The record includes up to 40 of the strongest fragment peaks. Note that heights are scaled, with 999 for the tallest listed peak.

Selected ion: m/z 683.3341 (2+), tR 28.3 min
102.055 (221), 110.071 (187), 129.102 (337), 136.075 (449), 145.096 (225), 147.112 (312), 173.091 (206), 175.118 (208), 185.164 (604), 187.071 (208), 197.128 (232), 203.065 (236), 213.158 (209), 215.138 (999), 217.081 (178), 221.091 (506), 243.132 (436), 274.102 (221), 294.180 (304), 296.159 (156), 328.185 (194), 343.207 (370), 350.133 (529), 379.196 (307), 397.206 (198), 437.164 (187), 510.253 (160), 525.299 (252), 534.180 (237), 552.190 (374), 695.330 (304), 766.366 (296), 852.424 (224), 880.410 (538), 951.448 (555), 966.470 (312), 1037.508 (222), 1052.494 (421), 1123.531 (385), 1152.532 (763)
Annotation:
147.112 y(1)
294.180 y(2)
510.253 y(4)
695.330 y(6)
766.366 y(7)
880.410 y(8)
951.448 y(9)
1052.494 y(10)
1123.531 y(11)
243.132 b(2)
129.102 y(1)-H2O
296.159 b(3)-H2O
397.206 b(4)-H2O
102.055 a(1)
215.138 a(2)
First choice: ELATANANATDFK
How sure: 99%
Modifications: none | Elemental formula: C58H92N16O22 | Monoisotopic mass: 1364.6572 Da | Protein match: Major antigen-like (LOC116302485, A0A6P8ILG1) | Stretches of unproven order: E1-L2, N8-A9, T10-D11

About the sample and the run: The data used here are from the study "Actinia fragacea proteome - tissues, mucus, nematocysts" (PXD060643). The specimen is from Actinia fragacea. Recorded for this sample: extract: SDT buffer protein extract, trypsin digest. Digested with trypsin. Recorded on Q Exactive HF.